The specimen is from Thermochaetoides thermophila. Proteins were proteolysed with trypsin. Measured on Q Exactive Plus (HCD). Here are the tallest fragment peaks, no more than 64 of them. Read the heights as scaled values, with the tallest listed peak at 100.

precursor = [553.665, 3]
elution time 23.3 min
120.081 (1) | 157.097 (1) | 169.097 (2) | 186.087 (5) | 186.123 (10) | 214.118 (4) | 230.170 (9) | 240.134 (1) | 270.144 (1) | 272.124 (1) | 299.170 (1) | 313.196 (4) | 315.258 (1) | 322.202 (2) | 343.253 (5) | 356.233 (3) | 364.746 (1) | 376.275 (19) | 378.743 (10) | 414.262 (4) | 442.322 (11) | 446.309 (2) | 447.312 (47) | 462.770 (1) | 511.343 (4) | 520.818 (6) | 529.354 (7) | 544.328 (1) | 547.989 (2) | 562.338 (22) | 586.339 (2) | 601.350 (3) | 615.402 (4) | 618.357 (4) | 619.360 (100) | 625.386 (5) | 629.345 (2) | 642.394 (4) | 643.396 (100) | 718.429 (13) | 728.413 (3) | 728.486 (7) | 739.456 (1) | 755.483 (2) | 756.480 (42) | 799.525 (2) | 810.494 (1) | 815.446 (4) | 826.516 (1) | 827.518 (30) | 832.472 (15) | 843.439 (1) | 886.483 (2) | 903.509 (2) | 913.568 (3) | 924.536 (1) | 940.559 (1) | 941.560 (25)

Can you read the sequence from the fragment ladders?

The uncharged mass of the precursor at m/z 553.665 (3+) is 1657.973 Da.

In the y series, reading runs from the C-terminus and begins at water plus a proton (19.018):
y1 376.275: +357.257 = K(+229.16)
y2 447.312: +71.037 = A
y3 562.338: +115.026 = D
y4 619.360: +57.022 = G
y5 718.429: +99.069 = V
y6 832.472: +114.043 = N
y7 903.509: +71.037 = A
Mass difference, last y ion to MH+: 755.47 = a gap of unknown composition

The b-ion series, read from the N-terminus, with a start of 1.007 (one proton):
b1 343.253: +342.246 = L/I with the terminal +229.16
b2 442.322: +99.069 = V
b3 529.354: +87.032 = S
b4 643.396: +114.042 = N
b5 756.480: +113.084 = L/I
b6 827.518: +71.038 = A
b7 941.560: +114.042 = N

The peptide in the match is (tmt)-LVSNLANVGDAK(tmt), at 1657.977 Da by calculation. These steps cannot tell L from I.

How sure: 0.99
Annotated peaks: [(643.40, "b4"), (619.36, "y4"), (447.31, "y2"), (756.48, "b5"), (827.52, "b6"), (941.56, "b7"), (562.34, "y3"), (376.28, "y1"), (832.47, "y6"), (718.43, "y5"), (442.32, "b2"), (186.12, "internal-NV-CO"), (230.17, "intact tag"), (529.35, "b3"), (728.49, "a5"), (343.25, "b1"), (625.39, "b4-H2O"), (186.09, "internal-AN"), (815.45, "y6-NH3"), (511.34, "b3-H2O"), (615.40, "a4"), (214.12, "internal-NV"), (601.35, "y4-H2O"), (913.57, "a7"), (547.99, "precursor-NH3+++"), (903.51, "y7"), (886.48, "y7-NH3"), (799.53, "a6"), (810.49, "b6-NH3"), (924.54, "b7-NH3"), (299.17, "internal-NLA"), (544.33, "y3-H2O"), (315.26, "a1"), (739.46, "b5-NH3"), (272.12, "internal-VGD"), (157.10, "internal-VG")]